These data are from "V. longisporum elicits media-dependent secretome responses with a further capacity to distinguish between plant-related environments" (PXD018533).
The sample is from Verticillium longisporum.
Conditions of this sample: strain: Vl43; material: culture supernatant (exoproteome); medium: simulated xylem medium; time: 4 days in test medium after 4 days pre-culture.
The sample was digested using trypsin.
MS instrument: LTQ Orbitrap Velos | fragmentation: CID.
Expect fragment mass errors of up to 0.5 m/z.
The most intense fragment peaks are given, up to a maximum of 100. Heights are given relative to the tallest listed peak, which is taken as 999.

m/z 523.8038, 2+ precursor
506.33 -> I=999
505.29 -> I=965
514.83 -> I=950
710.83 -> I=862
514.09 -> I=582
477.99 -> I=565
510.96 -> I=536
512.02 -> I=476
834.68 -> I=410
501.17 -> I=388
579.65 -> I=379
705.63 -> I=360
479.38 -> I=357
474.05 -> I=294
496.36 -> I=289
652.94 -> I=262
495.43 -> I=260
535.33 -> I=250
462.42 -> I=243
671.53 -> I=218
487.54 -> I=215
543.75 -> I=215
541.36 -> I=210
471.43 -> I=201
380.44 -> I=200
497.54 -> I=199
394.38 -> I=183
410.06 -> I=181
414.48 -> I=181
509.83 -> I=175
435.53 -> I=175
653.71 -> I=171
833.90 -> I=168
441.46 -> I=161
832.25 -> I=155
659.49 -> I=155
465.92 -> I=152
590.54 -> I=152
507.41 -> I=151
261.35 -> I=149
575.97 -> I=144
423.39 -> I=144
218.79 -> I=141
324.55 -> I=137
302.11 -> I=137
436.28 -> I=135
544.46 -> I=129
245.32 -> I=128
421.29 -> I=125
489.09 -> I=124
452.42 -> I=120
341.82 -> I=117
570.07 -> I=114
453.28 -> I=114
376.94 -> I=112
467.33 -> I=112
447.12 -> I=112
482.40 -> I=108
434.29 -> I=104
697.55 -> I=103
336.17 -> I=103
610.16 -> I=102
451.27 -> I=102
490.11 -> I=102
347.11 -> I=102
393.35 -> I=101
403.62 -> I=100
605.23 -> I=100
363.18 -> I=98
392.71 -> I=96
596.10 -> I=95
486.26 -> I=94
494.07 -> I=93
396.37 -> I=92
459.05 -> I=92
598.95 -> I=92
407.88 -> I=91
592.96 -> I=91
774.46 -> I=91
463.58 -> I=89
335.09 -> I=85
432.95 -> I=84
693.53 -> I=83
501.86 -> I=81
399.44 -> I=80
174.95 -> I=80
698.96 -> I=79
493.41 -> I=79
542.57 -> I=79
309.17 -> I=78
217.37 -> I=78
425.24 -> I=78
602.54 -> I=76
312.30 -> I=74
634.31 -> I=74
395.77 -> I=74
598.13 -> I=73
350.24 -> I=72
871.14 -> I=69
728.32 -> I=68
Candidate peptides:
1. VLEGLVNFR	90%
Elemental formula: C48H79N13O13; Monoisotopic mass: 1045.5920 Da; Precursor error: +1.0 ppm; Matched intensity: 11%; Bond coverage: 4 of 8; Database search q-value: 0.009
Fragment annotation: {"b4": 399.44, "prec-H2O++": 514.83, "y4": 535.33, "y6": 705.63, "y7": 834.68}